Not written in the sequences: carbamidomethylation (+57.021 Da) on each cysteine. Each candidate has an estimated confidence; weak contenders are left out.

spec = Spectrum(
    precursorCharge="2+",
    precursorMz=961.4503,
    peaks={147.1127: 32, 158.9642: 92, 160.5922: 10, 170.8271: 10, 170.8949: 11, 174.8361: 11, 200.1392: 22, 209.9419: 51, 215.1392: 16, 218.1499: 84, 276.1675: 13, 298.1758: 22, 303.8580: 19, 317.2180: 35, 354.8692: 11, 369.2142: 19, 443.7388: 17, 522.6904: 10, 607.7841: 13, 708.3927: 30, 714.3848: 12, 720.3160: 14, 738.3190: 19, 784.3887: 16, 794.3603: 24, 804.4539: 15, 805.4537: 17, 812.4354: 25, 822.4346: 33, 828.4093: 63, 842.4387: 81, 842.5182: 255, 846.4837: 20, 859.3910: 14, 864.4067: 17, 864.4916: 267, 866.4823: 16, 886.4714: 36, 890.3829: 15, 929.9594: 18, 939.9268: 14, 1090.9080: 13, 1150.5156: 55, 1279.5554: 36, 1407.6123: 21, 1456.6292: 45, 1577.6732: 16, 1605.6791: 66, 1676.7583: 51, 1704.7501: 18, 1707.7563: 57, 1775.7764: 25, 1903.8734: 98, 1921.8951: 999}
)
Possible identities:
1. LTTAQQEGAYGSGTSMVAK + a sodium ion in place of a proton (+21.982 Da) (site open) (40%)
2. none of these (60%)
Matched peaks: y_1 = 147.1127, y_2-H2O = 200.1392, b_2 = 215.1392, y_2 = 218.1499, b_3-H2O = 298.1758, y_3 = 317.2180, b_4-H2O = 369.2142, b_7 = 794.3603, y_13 = 1279.5554, y_14 = 1407.6123, b_15-H2O = 1456.6292, b_16 = 1605.6791, a_17 = 1676.7583, b_17 = 1704.7501, y_17 = 1707.7563, b_18 = 1775.7764, precursor = 1921.8951

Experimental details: Organism: Candidatus Nitrosocaldus cavascurensis. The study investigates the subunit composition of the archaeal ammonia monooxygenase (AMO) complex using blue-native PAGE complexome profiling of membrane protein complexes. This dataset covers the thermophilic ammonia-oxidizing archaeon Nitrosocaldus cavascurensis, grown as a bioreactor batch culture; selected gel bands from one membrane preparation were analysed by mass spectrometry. Recorded for this sample: material: cell membrane fraction; medium: freshwater medium with 1 mM ammonium chloride and 1 mM pyruvate; setting: bioreactor batch culture at 68 °C, pH 7.0; extract: n-dodecyl-beta-D-maltoside solubilized membrane proteins, blue-native PAGE gel bands. Protease: trypsin. Acquisition instrument: Q Exactive HF. Fragments with a clear isotope pattern were recalculated as singly charged ions.